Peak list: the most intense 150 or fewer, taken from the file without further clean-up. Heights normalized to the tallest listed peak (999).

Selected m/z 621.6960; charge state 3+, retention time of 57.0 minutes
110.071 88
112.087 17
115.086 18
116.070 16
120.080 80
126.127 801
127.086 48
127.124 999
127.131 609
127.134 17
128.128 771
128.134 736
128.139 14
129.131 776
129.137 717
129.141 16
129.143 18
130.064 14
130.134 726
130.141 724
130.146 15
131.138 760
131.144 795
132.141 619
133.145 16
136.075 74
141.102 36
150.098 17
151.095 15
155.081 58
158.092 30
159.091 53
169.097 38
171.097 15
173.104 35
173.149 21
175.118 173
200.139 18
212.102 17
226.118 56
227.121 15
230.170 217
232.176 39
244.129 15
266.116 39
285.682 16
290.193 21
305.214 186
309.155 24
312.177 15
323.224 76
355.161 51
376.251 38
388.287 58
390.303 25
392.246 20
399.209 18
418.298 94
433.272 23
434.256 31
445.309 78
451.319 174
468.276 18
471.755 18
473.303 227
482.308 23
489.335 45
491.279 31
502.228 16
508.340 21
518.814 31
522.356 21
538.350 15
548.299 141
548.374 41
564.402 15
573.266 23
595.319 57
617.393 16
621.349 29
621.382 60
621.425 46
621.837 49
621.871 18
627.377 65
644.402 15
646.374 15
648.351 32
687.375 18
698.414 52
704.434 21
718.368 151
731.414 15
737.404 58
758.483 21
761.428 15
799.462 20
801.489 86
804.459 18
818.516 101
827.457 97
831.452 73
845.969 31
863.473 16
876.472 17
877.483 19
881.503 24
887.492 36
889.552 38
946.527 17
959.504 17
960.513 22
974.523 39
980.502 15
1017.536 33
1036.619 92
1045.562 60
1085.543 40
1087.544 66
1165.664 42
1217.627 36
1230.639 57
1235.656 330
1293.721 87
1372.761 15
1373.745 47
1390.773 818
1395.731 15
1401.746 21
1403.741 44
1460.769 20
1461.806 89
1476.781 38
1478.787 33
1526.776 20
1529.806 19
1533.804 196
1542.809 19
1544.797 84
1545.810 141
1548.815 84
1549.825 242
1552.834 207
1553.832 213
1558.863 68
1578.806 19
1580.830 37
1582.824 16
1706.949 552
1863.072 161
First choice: (+304.21)-PAPGAEFAPNK(+304.21)R, probability 0.99
Formula: C72[13C]14H137N19[15N]4O22
Theoretical neutral mass: 1862.0660 Da
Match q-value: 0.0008
Source protein: Non-POU domain-containing octamer-binding protein (Nono, Q99K48)
Species: Mus musculus
Measured neutral mass: 1862.066 Da
Residues whose order the peaks leave open: P9-K11
Annotation:
m/z 112.087: Imm-R-NH3
m/z 120.080: Imm-F
m/z 126.127: reporter
m/z 127.124: reporter
m/z 127.131: reporter
m/z 127.134: reporter
m/z 128.128: reporter
m/z 128.134: reporter
m/z 128.139: reporter
m/z 129.131: reporter
m/z 129.137: reporter
m/z 129.141: reporter
m/z 129.143: reporter
m/z 130.134: reporter
m/z 130.141: reporter
m/z 130.146: reporter
m/z 131.138: reporter
m/z 131.144: reporter
m/z 132.141: reporter
m/z 133.145: reporter
m/z 158.092: y1-NH3
m/z 175.118: y1
m/z 226.118: int(APG)
m/z 227.121: int(APG) 13C
m/z 305.214: cleaved tag
m/z 355.161: int(PGAE)
m/z 445.309: a2
m/z 473.303: b2
m/z 502.228: int(PGAEF)
m/z 518.814: y6^2
m/z 573.266: int(PGAEFA)
m/z 627.377: b4
m/z 644.402: int(PNK(+304.21))
m/z 687.375: y10-NH3^2
m/z 698.414: b5
m/z 704.434: y3-NH3
m/z 731.414: y11^2
m/z 799.462: a6
m/z 801.489: y4-NH3
m/z 818.516: y4
m/z 827.457: b6
m/z 889.552: y5
m/z 946.527: a7
m/z 974.523: b7
m/z 1036.619: y6
m/z 1045.562: b8
m/z 1165.664: y7
m/z 1293.721: y9
m/z 1372.761: y10-H2O
m/z 1373.745: y10-NH3
m/z 1390.773: y10
m/z 1461.806: y11
m/z 1863.072: prec

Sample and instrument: The sample under study is from Mus musculus. Experimental condition: material: chondrocytes; extract: total protein (unenriched); fraction: 09. The protease here was trypsin. Analysis was carried out on Orbitrap Fusion Lumos.